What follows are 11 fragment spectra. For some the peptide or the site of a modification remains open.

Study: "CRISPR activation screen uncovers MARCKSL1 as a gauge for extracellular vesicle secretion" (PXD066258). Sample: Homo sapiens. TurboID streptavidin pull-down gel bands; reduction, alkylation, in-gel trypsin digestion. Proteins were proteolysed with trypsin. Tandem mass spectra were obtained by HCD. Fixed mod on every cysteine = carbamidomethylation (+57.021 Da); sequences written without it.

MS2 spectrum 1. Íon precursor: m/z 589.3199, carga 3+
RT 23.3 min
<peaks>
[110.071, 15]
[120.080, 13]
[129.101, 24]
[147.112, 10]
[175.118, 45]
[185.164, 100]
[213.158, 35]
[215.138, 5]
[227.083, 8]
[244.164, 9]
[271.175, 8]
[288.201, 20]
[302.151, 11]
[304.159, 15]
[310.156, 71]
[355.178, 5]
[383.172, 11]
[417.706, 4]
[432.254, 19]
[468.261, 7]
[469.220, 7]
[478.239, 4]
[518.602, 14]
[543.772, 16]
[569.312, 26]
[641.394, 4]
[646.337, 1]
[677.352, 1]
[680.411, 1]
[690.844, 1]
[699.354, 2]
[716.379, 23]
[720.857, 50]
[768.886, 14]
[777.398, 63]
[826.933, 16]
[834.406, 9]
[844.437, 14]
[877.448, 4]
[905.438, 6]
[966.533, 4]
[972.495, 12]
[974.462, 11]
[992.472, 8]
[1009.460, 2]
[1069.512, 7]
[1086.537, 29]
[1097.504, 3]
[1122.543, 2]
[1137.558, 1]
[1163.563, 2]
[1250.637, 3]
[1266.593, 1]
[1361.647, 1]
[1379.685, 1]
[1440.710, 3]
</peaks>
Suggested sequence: LVIK[Biotin]NQQFHKER
Match confidence: fairly confident
Calculated monoisotopic mass: 1764.9457 Da | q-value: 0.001 | From protein: Non-POU domain-containing octamer-binding protein (NONO, Q15233) | Organism: Homo sapiens
Fragment ions: 110.071 H immonium, 120.080 F immonium, 175.118 y1, 185.164 a2, 213.158 b2, 304.159 y2, 432.254 y3, 468.261 IK[Biotin] internal, 469.220 K[Biotin]N internal, 478.239 y7-NH3(2+), 518.602 y10(3+), 543.772 y8(2+), 569.312 y4, 680.411 b4, 699.354 y5-NH3, 716.379 y5, 720.857 y9(2+), 768.886 y10-NH3(2+), 777.398 y10(2+), 826.933 y11(2+), 844.437 y6, 972.495 y7, 1069.512 y8-NH3, 1086.537 y8, 1440.710 y9

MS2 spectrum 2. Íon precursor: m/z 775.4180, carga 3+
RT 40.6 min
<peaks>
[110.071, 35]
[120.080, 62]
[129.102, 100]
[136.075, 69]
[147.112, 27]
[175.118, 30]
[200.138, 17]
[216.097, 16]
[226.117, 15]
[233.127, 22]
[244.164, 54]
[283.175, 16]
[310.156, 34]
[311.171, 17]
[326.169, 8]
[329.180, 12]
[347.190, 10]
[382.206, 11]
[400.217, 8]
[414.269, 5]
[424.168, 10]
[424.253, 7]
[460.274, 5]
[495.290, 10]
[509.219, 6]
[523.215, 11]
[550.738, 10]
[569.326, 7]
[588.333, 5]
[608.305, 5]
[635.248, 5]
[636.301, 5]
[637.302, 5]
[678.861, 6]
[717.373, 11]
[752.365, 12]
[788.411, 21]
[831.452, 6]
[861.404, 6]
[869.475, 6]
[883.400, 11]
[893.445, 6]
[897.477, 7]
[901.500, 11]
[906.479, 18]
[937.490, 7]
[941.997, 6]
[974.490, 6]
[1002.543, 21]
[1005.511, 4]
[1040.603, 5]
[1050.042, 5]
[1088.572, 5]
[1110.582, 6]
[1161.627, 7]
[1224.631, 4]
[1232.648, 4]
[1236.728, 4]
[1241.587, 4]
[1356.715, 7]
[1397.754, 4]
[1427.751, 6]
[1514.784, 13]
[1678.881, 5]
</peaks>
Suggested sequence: GGTILAPTVSAK[Biotin]TIAEQLAEK
Match confidence: fairly confident
Calculated monoisotopic mass: 2323.2457 Da | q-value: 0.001 | From protein: Probable ATP-dependent RNA helicase DDX46 (DDX46, Q7L014) | Organism: Homo sapiens
Fragment ions: 129.102 y1-H2O, 147.112 y1, 216.097 b3, 311.171 b4-H2O, 329.180 b4, 347.190 y3, 424.253 b5-H2O, 460.274 y4, 495.290 b6-H2O, 588.333 y5, 678.861 y10(2+), 717.373 y6, 788.411 y7, 897.477 y15-H2O(2+), 901.500 y8, 906.479 y15(2+), 941.997 y16(2+), 1002.543 y9, 1356.715 y10, 1427.751 y11, 1514.784 y12

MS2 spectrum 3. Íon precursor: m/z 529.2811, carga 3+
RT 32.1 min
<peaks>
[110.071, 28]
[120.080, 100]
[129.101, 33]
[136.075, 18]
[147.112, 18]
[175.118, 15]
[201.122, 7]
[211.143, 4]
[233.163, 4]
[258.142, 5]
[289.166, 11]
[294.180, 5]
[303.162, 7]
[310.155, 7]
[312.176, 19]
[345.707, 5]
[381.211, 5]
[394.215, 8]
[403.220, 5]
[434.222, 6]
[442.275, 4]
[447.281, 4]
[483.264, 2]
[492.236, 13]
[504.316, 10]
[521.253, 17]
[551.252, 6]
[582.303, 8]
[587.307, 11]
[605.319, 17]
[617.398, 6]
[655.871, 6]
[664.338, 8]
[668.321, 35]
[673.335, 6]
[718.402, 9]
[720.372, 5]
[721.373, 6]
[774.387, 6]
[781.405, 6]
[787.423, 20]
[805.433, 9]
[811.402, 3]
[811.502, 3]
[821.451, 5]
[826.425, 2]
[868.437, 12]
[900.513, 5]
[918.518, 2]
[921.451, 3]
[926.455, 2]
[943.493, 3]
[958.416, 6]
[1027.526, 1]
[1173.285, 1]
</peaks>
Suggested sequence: HK[Biotin]IISIFSGTEK
Match confidence: fairly confident
Calculated monoisotopic mass: 1584.8334 Da | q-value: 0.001 | From protein: Serine/threonine-protein kinase PAK 2 (PAK2, Q13177) | Organism: Homo sapiens
Fragment ions: 110.071 H immonium, 120.080 F immonium, 129.101 y1-H2O, 147.112 y1, 201.122 IS internal, 258.142 y2-H2O, 303.162 b3(2+), 394.215 b5-H2O(2+), 403.220 b5(2+), 434.222 y4, 492.236 b2, 521.253 y5, 587.307 b3-H2O, 605.319 b3, 668.321 y6, 718.402 b4, 720.372 b11(2+), 781.405 y7, 787.423 b5-H2O, 805.433 b5, 868.437 y8, 900.513 b6-H2O, 918.518 b6

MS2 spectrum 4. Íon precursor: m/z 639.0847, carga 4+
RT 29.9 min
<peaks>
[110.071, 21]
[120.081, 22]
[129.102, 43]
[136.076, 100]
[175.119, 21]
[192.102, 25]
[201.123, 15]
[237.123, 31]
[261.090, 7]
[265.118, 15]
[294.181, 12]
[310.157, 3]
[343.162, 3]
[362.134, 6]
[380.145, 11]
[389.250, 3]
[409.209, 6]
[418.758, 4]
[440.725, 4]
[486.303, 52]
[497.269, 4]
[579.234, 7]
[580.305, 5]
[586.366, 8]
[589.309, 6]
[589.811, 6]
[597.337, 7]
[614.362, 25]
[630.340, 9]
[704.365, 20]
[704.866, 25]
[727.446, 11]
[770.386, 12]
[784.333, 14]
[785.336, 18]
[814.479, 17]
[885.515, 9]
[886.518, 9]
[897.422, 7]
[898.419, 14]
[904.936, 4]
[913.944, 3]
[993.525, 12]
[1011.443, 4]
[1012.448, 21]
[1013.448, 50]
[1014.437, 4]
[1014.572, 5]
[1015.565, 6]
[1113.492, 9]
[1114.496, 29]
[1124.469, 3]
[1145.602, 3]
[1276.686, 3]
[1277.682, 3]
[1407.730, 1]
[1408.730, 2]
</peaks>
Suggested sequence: VKQCVHQIPSVMMEASIQPITR picked at isotope +1
Match confidence: confident
Calculated monoisotopic mass: 2551.3073 Da | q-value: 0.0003 | From protein: Activating signal cointegrator 1 complex subunit 3 (ASCC3, Q8N3C0) | Organism: Homo sapiens
Fragment ions: 110.071 H immonium, 175.119 y1, 389.250 y3, 440.725 b7(2+), 486.303 y4, 497.269 b8(2+), 580.305 b10-H2O(2+), 589.309 b10(2+), 589.811 b10(2+)+i, 597.337 y5-NH3, 614.362 y5, 630.340 b11-NH3(2+), 704.365 b12(2+), 704.866 b12(2+)+i, 727.446 y6, 814.479 y7, 885.515 y8, 886.518 y8+i, 904.936 b16-NH3(2+), 993.525 b8, 1145.602 y10, 1276.686 b11, 1277.682 b11+i, 1407.730 b12, 1408.730 b12+i

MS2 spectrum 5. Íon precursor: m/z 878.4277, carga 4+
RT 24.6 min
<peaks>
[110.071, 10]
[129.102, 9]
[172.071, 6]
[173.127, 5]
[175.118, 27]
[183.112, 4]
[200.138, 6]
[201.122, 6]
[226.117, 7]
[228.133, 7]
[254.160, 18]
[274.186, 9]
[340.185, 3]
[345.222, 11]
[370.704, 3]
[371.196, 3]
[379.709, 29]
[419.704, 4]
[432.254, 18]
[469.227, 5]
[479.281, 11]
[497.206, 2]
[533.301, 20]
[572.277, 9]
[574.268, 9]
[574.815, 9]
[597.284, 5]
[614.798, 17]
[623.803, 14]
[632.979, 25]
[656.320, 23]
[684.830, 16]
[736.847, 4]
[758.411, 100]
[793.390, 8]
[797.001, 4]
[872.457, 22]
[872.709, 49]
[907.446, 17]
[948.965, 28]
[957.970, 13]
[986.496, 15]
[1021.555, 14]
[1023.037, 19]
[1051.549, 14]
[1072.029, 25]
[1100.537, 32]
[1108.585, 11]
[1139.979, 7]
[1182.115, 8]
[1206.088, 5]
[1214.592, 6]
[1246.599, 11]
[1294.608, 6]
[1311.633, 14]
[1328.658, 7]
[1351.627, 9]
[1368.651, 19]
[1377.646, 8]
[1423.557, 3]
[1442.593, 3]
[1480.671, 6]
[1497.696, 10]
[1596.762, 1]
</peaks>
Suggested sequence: RPRS[Phospho]PGSNSKVPEIEVTVEGPNNNNPQTSAVR
Match confidence: leaning
Alternatives: RPRSPGSNS[Phospho]KVPEIEVTVEGPNNNNPQTSAVR - doubtful; RPRSPGS[Phospho]NSKVPEIEVTVEGPNNNNPQTSAVR - doubtful
Positional isomers that this scan does not fully resolve.
Fragment ions for the leading candidate: 173.127 VT-CO internal, 175.118 y1, 183.112 VT-H2O internal, 201.122 VT internal, 226.117 PQ internal, 254.160 b2, 274.186 y2, 340.185 PEI internal, 345.222 y3, 370.704 y7-H2O(2+), 371.196 y7-NH3(2+), 379.709 y7(2+), 432.254 y4, 469.227 PEIE internal, 479.281 b4-H3PO4, 533.301 y5, 572.277 b15(3+), 574.268 b10(2+), 574.815 b11-H3PO4(2+), 614.798 b11-H2O(2+), 623.803 b11(2+), 656.320 y12(2+), 684.830 y13(2+), 736.847 b13(2+), 758.411 y7, 793.390 b14(2+), 872.457 y8, 907.446 b16(2+), 948.965 b17-H2O(2+), 957.970 b17(2+), 986.496 y9, 1023.037 b19-H3PO4(2+), 1051.549 b20-H3PO4(2+), 1072.029 b19(2+), 1100.537 y10, 1206.088 b22(2+), 1246.599 b11, 1294.608 y12-NH3, 1311.633 y12, 1351.627 y13-NH3, 1368.651 y13, 1480.671 y14-NH3, 1497.696 y14, 1596.762 y15

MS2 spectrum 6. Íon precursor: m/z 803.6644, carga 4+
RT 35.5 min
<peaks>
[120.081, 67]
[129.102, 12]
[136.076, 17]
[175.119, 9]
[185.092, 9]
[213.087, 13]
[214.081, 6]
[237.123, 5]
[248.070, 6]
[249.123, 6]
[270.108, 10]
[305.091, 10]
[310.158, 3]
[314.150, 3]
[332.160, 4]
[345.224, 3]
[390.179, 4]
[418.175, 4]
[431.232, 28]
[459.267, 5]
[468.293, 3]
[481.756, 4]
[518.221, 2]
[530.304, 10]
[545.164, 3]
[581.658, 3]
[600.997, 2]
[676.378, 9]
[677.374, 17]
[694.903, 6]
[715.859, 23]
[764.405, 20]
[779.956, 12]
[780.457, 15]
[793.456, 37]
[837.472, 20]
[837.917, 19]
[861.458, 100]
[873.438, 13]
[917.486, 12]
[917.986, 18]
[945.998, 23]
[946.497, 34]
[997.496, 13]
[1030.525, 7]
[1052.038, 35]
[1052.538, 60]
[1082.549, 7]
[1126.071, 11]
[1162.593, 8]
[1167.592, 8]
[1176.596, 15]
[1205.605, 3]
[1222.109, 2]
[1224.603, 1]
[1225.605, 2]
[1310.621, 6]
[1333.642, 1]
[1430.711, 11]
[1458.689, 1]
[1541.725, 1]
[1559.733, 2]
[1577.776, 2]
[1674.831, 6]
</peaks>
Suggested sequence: TPLRPLDPTRLQGIN[Deamidated]CGPDFTPSFANLGR
Match confidence: confident
Calculated monoisotopic mass: 3210.6244 Da | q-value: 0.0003 | From protein: Eukaryotic translation initiation factor 4 gamma 1 (EIF4G1, Q04637) | Organism: Homo sapiens
Fragment ions: 120.081 F immonium, 175.119 y1, 185.092 PS internal, 213.087 DP internal, 249.123 FT internal, 270.108 GPD internal, 314.150 PSF-H2O internal, 332.160 PSF internal, 345.224 y3, 431.232 y8(2+), 459.267 y4, 468.293 b4, 481.756 y9(2+), 530.304 y5, 677.374 y6, 694.903 b12(2+), 764.405 y7, 779.956 b14(2+), 780.457 b14(2+)+i, 793.456 b7, 837.472 b15(2+), 861.458 y8, 917.486 b16(2+), 917.986 b16(2+)+i, 945.998 b17(2+), 946.497 b17(2+)+i, 1052.038 b19(2+), 1052.538 b19(2+)+i, 1224.603 y11, 1225.605 y11+i

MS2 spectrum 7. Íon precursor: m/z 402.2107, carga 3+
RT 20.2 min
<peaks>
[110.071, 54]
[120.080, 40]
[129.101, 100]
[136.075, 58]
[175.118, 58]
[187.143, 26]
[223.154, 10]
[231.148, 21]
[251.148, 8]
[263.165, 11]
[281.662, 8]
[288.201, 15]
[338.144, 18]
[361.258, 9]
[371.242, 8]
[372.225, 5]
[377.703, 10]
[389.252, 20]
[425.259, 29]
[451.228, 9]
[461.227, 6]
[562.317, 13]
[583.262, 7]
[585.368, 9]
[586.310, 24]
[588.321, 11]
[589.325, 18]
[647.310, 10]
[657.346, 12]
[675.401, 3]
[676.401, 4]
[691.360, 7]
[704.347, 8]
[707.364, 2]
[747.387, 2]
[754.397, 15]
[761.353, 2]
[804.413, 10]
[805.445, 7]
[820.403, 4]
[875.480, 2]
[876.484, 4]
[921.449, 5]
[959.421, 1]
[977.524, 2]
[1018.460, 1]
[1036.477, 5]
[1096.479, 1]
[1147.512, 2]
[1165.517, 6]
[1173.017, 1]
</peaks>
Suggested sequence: AEHIPAGK[Biotin]R
Match confidence: fairly confident
Calculated monoisotopic mass: 1203.6183 Da | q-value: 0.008 | From protein: PDZ and LIM domain protein 5 (PDLIM5, Q96HC4) | Organism: Homo sapiens
Fragment ions: 110.071 H immonium, 175.118 y1, 338.144 b3, 377.703 y5(2+), 451.228 b4, 586.310 y3, 657.346 y4, 754.397 y5

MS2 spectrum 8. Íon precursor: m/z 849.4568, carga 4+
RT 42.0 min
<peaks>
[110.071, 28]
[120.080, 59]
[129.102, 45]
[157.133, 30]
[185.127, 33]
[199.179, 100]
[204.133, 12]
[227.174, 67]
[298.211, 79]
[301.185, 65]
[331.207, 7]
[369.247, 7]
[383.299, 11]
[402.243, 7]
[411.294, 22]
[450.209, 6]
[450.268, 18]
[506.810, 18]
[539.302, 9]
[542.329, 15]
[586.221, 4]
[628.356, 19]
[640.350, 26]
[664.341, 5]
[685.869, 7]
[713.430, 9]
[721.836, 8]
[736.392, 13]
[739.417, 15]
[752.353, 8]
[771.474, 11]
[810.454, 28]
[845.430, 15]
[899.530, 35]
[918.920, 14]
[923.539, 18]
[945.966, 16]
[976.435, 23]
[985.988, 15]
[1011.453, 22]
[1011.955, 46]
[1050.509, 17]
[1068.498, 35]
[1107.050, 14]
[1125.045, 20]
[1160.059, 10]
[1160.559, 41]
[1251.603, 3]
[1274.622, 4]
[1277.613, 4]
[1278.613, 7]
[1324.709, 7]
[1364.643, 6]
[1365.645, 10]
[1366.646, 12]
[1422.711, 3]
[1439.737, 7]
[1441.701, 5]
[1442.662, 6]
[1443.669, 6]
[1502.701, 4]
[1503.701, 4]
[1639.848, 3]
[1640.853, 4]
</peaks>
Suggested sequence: SVFKPIVQIAVIEN[Deamidated]SESLDCQLLAVTHAGVR
Match confidence: fairly confident
Calculated monoisotopic mass: 3393.7966 Da | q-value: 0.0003 | From protein: Nuclear pore complex protein Nup155 (NUP155, O75694) | Organism: Homo sapiens
Fragment ions: 110.071 H immonium, 120.080 F immonium, 298.211 LLA internal, 331.207 y3, 402.243 y4, 450.268 b8(2+), 506.810 b9(2+), 539.302 y5, 542.329 b10(2+), 640.350 y6, 739.417 y7, 771.474 b7, 810.454 y8, 899.530 b8, 923.539 y9, 985.988 y18(2+), 1050.509 y19(2+), 1107.050 y20(2+), 1324.709 y12, 1422.711 y13-NH3, 1439.737 y13, 1639.848 y15, 1640.853 y15+i

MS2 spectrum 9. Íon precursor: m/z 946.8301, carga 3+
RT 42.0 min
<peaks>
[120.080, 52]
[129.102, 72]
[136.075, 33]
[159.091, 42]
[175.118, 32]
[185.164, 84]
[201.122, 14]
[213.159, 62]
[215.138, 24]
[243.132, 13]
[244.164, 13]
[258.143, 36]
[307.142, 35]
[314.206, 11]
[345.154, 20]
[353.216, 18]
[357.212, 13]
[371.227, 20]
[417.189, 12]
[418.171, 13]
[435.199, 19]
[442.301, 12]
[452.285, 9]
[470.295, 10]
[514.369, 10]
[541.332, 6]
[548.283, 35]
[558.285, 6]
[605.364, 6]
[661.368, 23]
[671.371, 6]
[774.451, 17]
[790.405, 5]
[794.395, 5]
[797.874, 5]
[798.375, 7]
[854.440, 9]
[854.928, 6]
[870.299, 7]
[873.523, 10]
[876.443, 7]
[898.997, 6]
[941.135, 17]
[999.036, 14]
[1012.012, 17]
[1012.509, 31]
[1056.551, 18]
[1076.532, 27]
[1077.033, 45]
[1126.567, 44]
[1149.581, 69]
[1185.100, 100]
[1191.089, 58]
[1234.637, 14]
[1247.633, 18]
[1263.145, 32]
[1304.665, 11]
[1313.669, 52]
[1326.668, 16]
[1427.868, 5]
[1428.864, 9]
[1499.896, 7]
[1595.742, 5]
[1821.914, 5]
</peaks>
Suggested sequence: unassigned

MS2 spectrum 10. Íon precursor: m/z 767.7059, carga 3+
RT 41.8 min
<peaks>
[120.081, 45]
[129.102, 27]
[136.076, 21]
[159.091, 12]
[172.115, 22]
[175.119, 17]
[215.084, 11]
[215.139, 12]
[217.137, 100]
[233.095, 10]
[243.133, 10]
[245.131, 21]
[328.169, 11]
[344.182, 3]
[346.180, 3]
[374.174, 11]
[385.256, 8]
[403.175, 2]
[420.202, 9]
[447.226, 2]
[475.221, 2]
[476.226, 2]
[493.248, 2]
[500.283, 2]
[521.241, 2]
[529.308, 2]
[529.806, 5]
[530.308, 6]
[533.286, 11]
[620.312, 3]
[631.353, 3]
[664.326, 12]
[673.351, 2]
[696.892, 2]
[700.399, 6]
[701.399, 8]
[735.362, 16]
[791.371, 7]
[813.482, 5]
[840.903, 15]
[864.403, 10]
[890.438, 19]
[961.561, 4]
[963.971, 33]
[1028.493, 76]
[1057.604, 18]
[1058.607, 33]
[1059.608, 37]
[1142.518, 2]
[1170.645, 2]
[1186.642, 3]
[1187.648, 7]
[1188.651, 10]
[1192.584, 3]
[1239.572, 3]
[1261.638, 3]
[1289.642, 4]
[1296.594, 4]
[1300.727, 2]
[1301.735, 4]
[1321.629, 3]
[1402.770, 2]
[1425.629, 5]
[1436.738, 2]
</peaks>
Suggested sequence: MIEFVVREGPMFEAMIMNR picked at isotope +1
Match confidence: confident
Calculated monoisotopic mass: 2299.0986 Da | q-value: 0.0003 | From protein: U2 snRNP-associated SURP motif-containing protein (U2SURP, O15042) | Organism: Homo sapiens
Fragment ions: 120.081 F immonium, 175.119 y1, 215.139 IE-CO internal, 217.137 a2, 243.133 IE internal, 245.131 b2, 346.180 a3, 374.174 b3, 403.175 y3-NH3, 420.202 y3, 493.248 a4, 521.241 b4, 533.286 y4, 620.312 b5, 664.326 y5, 735.362 y6, 791.371 y13(2+), 840.903 y14(2+), 864.403 y7, 890.438 y15(2+), 963.971 y16(2+), 1028.493 y17(2+), 1142.518 y9, 1239.572 y10, 1261.638 a11, 1289.642 b11, 1296.594 y11, 1425.629 y12

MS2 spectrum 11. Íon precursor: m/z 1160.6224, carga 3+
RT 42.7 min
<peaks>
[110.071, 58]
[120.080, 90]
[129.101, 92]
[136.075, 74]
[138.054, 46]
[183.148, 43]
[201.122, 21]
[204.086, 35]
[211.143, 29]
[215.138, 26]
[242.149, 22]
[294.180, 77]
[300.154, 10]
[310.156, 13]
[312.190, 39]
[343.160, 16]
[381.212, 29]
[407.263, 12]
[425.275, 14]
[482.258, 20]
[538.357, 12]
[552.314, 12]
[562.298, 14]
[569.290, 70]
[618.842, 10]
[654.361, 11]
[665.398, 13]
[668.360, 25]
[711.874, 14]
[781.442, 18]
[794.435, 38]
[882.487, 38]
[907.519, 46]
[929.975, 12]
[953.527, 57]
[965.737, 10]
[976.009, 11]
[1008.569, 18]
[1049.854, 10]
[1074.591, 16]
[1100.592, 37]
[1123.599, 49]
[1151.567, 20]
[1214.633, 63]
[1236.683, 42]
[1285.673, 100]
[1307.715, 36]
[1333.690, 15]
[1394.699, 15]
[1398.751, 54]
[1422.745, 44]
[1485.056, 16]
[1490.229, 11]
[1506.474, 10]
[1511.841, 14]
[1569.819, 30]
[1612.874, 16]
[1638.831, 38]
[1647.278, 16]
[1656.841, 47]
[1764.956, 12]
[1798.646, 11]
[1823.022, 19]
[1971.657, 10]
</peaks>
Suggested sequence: SLLHTLEITDLADFSPLTLLANFATLVSTYAK picked at isotope +1
Match confidence: confident
Calculated monoisotopic mass: 3477.8647 Da | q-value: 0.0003 | From protein: General transcription and DNA repair factor IIH helicase subunit XPD (ERCC2, P18074) | Organism: Homo sapiens
Fragment ions: 110.071 H immonium, 120.080 F immonium, 129.101 y1-H2O, 136.075 Y immonium, 183.148 PL-CO internal, 201.122 b2, 211.143 PL internal, 215.138 TL internal, 294.180 PLT-H2O internal, 300.154 DLA internal, 312.190 PLT internal, 381.212 y3, 425.275 PLTL internal, 482.258 y4, 538.357 PLTLL internal, 552.314 b5, 562.298 b10(2+), 569.290 y5, 618.842 b11(2+), 654.361 b12(2+), 665.398 b6, 668.360 y6, 711.874 b13(2+), 781.442 y7, 794.435 b7, 882.487 y8, 907.519 b8, 953.527 y9, 1008.569 b9, 1100.592 y10, 1123.599 b10, 1214.633 y11, 1236.683 b11, 1285.673 y12, 1307.715 b12, 1398.751 y13, 1422.745 b13, 1511.841 y14, 1569.819 b14, 1612.874 y15, 1638.831 b15-H2O, 1656.841 b15, 1823.022 y17